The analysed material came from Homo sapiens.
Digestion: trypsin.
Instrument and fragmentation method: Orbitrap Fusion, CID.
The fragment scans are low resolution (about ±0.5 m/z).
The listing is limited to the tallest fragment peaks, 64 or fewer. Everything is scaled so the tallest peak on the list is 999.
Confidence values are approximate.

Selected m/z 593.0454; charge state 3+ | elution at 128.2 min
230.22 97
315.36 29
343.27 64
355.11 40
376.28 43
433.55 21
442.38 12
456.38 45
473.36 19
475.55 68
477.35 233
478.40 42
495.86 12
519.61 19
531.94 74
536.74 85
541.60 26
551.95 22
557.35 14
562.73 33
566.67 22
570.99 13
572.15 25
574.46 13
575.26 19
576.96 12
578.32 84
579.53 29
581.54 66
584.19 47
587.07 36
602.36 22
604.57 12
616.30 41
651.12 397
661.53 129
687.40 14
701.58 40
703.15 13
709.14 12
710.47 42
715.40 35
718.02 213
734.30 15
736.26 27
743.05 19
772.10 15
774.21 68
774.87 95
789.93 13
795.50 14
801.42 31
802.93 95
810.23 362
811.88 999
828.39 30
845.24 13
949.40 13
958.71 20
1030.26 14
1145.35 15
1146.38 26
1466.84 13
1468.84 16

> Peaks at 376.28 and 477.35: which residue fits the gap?
The spacing of 101.07 matches threonine (T), whose residue mass is 101.05.

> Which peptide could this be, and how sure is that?
[TMT6plex]-LLC[Carbamidomethyl]VIK[TMT6plex]DTK[TMT6plex]
Match confidence: 99%
Next best: none in contention

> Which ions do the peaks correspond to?
y2-18^2 (230.22), a1 (315.36), b1 (343.27), y5^3 (355.11), y1 (376.28), b2 (456.38), y4^2 (475.55), y2 (477.35), y2 iso1 (478.40), y5^2 (531.94), y6^2 (581.54), parent-18^3 (587.07), b3 (616.30), b7^2 (651.12), y7^2 (661.53), b8^2 (701.58), b4 (715.40), y8^2 (718.02), b5 (828.39)

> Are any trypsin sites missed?
Yes: after K6 (1 in all).

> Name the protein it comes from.
Actin filament-associated protein 1 (AFAP1, Q8N556), residues 172 to 180.

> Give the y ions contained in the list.
y1, y2, y4, y5, y6, y7 and y8.

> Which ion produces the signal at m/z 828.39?
That's b5 at m/z 828.39, in other words the first 5 residues (LLCVI), charge 1+.